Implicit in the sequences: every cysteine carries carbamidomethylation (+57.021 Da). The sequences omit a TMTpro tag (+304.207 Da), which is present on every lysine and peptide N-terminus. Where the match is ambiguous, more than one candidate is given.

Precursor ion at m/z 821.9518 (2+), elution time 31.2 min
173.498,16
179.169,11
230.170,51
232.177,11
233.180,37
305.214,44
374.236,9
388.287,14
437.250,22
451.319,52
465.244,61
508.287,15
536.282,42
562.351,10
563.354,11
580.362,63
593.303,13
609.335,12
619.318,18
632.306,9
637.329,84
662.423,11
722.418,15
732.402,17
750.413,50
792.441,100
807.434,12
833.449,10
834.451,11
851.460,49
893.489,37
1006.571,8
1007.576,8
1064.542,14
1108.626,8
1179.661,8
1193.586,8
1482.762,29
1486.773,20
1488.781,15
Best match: CATITPDEK
How sure: 99%
Could also be: none in contention
Explained intensity: 69%
Bond coverage: 7 of 8
Neutral mass: 1641.889 Da
Interpreted peaks: 305.214 = cleaved tag | 437.250 = a1 | 451.319 = y1 | 465.244 = b1 | 508.287 = a2 | 536.282 = b2 | 562.351 = y2-H2O | 580.362 = y2 | 609.335 = a3 | 619.318 = b3-H2O | 637.329 = b3 | 722.418 = a4 | 732.402 = b4-H2O | 750.413 = b4 | 792.441 = y4 | 833.449 = b5-H2O | 851.460 = b5 | 893.489 = y5 | 1006.571 = y6 | 1007.576 = y6 isotope

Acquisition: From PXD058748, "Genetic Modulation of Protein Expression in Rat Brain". Taxon: Rattus norvegicus. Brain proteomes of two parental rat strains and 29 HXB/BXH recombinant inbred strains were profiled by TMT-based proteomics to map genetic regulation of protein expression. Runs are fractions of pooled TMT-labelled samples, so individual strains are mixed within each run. Sample details: material: whole brain. Proteins were digested with trypsin. Fragmentation by HCD; spectra measured on Orbitrap Fusion.